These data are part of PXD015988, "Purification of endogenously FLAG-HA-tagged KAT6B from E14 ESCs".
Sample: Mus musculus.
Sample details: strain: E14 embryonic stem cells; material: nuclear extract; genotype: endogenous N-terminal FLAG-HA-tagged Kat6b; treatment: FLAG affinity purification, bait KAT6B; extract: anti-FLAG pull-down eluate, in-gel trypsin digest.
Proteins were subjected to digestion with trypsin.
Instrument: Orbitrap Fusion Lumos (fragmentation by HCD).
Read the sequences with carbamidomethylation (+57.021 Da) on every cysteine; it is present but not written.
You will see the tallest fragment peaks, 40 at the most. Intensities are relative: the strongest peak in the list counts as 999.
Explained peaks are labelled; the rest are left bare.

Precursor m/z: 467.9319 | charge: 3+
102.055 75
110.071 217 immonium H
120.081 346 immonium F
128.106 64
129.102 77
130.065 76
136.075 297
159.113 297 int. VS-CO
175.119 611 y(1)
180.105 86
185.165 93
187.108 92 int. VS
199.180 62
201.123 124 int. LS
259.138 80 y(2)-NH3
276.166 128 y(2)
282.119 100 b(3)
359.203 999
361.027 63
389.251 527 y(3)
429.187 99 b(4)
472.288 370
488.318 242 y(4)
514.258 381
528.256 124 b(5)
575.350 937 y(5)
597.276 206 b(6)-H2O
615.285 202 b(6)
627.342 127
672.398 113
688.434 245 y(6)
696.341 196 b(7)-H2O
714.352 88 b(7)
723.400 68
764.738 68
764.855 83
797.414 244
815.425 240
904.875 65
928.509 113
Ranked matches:
* SGHFVSVLSVLTR 99%
Modified residues: none
Mass error: -2.7 ppm
Bond coverage: 10 of 12
Measured neutral mass: 1400.774 Da
Stretches of unproven order: S1-H3